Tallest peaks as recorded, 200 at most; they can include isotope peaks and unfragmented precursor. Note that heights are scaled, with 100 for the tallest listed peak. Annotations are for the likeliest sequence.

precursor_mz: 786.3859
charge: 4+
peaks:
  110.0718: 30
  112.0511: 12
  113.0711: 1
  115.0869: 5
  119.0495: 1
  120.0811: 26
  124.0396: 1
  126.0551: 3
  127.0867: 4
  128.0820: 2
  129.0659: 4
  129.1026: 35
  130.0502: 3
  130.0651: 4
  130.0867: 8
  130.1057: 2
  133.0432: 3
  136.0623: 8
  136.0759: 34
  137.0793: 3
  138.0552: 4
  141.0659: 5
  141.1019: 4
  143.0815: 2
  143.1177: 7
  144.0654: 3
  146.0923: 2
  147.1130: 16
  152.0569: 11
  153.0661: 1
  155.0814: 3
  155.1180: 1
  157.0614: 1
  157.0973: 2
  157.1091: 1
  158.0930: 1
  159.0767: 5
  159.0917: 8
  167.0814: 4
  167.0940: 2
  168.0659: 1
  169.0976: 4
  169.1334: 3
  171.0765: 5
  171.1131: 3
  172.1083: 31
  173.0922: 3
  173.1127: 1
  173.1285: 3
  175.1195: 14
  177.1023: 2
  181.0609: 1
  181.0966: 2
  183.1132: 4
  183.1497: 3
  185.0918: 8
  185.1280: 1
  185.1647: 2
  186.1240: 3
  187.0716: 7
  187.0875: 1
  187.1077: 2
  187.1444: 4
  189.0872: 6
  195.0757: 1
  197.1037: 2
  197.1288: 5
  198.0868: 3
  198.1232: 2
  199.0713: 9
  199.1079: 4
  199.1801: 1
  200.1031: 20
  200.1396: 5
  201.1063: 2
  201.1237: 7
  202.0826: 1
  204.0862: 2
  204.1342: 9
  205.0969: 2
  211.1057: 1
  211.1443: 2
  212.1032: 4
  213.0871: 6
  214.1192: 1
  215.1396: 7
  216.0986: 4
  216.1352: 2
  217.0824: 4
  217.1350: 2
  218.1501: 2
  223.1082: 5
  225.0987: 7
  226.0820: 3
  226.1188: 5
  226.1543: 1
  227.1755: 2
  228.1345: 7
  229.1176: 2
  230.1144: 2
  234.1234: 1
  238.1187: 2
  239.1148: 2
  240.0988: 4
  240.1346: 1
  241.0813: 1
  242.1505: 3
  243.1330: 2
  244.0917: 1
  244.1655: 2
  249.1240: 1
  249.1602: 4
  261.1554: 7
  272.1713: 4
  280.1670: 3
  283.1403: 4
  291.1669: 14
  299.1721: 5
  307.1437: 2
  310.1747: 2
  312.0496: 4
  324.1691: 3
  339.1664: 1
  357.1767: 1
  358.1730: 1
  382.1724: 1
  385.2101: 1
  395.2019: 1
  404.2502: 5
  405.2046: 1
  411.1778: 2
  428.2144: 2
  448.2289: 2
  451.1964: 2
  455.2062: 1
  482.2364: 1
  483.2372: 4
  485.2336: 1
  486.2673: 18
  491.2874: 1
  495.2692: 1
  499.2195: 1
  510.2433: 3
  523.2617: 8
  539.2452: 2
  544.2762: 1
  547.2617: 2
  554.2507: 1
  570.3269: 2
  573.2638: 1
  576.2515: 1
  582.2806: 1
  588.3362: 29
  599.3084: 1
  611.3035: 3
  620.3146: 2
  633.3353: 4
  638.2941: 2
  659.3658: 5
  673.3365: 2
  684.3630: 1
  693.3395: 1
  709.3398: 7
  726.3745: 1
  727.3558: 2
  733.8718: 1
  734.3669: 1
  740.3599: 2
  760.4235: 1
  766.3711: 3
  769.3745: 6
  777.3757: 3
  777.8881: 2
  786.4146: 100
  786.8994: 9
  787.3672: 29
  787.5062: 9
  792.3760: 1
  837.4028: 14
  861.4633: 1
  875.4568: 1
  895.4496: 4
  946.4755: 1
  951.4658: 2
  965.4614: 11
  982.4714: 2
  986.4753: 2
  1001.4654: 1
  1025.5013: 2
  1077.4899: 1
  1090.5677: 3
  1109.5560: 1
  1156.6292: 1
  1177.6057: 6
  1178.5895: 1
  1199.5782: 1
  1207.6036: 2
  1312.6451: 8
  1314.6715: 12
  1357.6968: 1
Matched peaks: immonium H 110.0718, b1 129.0659, y1-H2O 129.1026, y1-NH3 130.0867, immonium Y 136.0759, immonium Y 13C 137.0793, int AP-CO 141.1019, int AV-CO 143.1177, y1 147.1130, int AT-H2O 155.0814, int PS-CO 157.0973, immonium W 159.0917, int PS-H2O 167.0814, int AP 169.0976, int AV 171.1131, a2 172.1083, int AT 173.0922, a2 13C 173.1127, int SL-CO 173.1285, int SL-H2O 183.1132, int PS 185.0918, y2-H2O 186.1240, y2-NH3 187.1077, int SH-CO 197.1037, int QS-H2O 198.0868, b2 200.1031, b2 13C 201.1063, int SL 201.1237, y2 204.1342, int GAT-H2O 212.1032, int QS 216.0986, int SH 225.0987, int LD 229.1176, int GAT 230.1144, y3 291.1669, b3 299.1721, int VSH 324.1691, int TAPS 357.1767, int PSLS 385.2101, int AVSH 395.2019, y4 404.2502, int SHW 411.1778, b8++ 483.2372, y5 491.2874, a5 495.2692, int VSHW 510.2433, b5 523.2617, b9++ 547.2617, y6-H2O 570.3269, y6 588.3362, y7 659.3658, b6 709.3398, y8 760.4235, y23+++ 769.3745, y17-NH3++ 777.8881, b7 837.4028, y9 861.4633, b27+++ 951.4658, b8 965.4614, y21++ 1025.5013, y12 1090.5677, y13 1177.6057, y14 1314.6715
Best hit: [+57.0215]-AAVSHWQQQSYLDSGIHSGATTTAPSLSGK
Conf.: 90%
Mods: carbamidomethylation on the N-terminus | Chemical formula: C135H208N40O47 | Mass error: +0.9 ppm | Bonds covered: 20 of 29 | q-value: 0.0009 | Protein's organism: Mus musculus | Stretches of unproven order: S4-H5, S10-I16, G19-T21

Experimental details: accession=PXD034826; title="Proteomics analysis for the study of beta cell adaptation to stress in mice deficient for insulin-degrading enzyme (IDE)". organism=Mus musculus. Islets (~100 per mouse) lysed in RIPA, ethanol-precipitated, reduced/alkylated (TCEP/CAA), trypsin digested; nanoLC on 50 cm C18 column, 180 min gradient, Q Exactive Plus, top-10 data-dependent HCD, triplicate injections. Experimental condition: strain: NOD; material: pancreatic islets. The digest was prepared with trypsin. Note that fragments of known charge are reported as if singly charged.